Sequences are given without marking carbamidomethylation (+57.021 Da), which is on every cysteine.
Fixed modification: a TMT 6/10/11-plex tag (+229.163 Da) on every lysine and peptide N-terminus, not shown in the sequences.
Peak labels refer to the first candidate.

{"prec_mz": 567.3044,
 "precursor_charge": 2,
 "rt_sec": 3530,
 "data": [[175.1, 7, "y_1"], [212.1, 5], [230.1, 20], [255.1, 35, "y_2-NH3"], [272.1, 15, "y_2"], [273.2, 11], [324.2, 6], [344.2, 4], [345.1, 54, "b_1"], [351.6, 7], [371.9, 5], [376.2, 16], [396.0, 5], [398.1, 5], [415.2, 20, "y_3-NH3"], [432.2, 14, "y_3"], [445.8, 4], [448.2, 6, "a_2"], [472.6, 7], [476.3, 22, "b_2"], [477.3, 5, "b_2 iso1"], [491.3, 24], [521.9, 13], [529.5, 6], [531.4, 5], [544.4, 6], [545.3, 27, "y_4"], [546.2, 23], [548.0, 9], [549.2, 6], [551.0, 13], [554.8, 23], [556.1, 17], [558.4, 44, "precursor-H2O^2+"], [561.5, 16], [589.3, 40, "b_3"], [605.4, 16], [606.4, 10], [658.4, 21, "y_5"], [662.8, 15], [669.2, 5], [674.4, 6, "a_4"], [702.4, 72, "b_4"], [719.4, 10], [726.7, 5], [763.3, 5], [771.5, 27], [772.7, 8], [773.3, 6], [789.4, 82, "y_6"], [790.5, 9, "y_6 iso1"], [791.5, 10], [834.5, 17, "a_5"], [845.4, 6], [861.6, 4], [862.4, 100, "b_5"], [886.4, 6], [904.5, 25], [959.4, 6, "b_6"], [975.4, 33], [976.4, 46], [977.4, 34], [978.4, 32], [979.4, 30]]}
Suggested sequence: DMLLCPR
Confidence: secure, 99%
Other contenders: none
Chemical formula: C45[13C]4H85N12[15N]O13S2 | Monoisotopic mass: 1132.5936 Da | Precursor mass error: +0.6 ppm | Intensity explained: 50% | Cleavages seen: 6 of 6 | Organism: Homo sapiens | Stretches of unproven order: none

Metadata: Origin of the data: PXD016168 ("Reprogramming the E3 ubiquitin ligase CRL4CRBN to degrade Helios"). The sample analysed here came from Homo sapiens. Conditions of this sample: run type: fraction series; strain: Jurkat; material: cells; health: T-cell acute lymphoblastic leukemia cell line; time: 4 hours; tmt channels: vehicle (DMSO) x3, ALV1 1 µM, ALV2 1 µM; fraction: 5. The proteins were cleaved with trypsin. Mass spectrometer Orbitrap Fusion Lumos, fragmentation CID. Low-resolution MS/MS; allow 0.5 m/z on fragment masses.